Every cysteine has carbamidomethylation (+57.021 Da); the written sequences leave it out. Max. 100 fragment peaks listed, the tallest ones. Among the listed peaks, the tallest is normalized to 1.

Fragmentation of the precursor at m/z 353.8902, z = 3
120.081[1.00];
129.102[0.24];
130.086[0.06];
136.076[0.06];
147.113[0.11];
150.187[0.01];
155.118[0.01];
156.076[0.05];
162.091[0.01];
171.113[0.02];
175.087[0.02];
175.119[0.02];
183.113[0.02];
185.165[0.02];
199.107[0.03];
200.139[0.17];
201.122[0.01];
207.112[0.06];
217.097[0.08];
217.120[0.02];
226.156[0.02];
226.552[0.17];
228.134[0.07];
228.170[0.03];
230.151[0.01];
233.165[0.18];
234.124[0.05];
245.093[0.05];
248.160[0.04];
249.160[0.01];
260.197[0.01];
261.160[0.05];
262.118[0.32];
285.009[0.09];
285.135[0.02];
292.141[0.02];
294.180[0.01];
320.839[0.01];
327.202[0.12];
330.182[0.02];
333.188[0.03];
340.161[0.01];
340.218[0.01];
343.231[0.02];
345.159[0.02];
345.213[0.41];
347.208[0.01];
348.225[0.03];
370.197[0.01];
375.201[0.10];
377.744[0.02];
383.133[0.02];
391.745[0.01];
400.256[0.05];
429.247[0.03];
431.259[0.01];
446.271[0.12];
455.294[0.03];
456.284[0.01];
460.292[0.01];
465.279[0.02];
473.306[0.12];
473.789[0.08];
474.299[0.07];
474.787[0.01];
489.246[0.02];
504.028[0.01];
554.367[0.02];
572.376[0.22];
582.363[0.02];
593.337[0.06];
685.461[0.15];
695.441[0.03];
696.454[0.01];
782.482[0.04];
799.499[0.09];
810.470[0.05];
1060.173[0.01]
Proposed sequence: LFNIVKPTK (0.99)
PTMs: none | Molecular formula: C51H86N12O12 | Calculated mass: 1058.6488 Da | Precursor mass error: -0.0 ppm | Share of listed intensity explained: 73% | Backbone bonds with an ion: 8 of 8 | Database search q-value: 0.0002 | Precursor neutral mass: 1058.649 Da
What each peak is: 147.113 y1 | 248.160 y2 | 345.213 y3 | 473.306 y4 | 572.376 y5 | 685.461 y6 | 343.231 y6 2+ | 799.499 y7 | 400.256 y7 2+ | 473.789 y8 2+ | 261.160 b2 | 375.201 b3 | 129.102 y1-H2O | 130.086 y1-NH3 | 230.151 y2-H2O | 327.202 y3-H2O | 455.294 y4-H2O | 456.284 y4-NH3 | 554.367 y5-H2O | 782.482 y7-NH3 | 391.745 y7-NH3 2+ | 465.279 y8-NH3 2+ | 233.165 a2 | 347.208 a3 | 171.113 internal-PT-CO | 199.107 internal-PT | 200.139 internal-NI-CO | 226.156 internal-KP | 228.134 internal-NI | 228.170 internal-VK | 234.124 internal-FN-CO | 262.118 internal-FN | 120.081 imm(F)

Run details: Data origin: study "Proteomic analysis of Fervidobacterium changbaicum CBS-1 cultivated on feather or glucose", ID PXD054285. Source species: Fervidobacterium changbaicum. Comparative shotgun proteomics of the thermophilic bacterium Fervidobacterium changbaicum CBS-1 grown anaerobically on chicken feather or glucose as sole carbon source. Cellular proteome and exoproteome were analysed to find enzymes involved in feather keratin degradation. Recorded for this sample: strain: CBS-1; genome: CP026721. The protease here was trypsin. The data come from Orbitrap Exploris 480.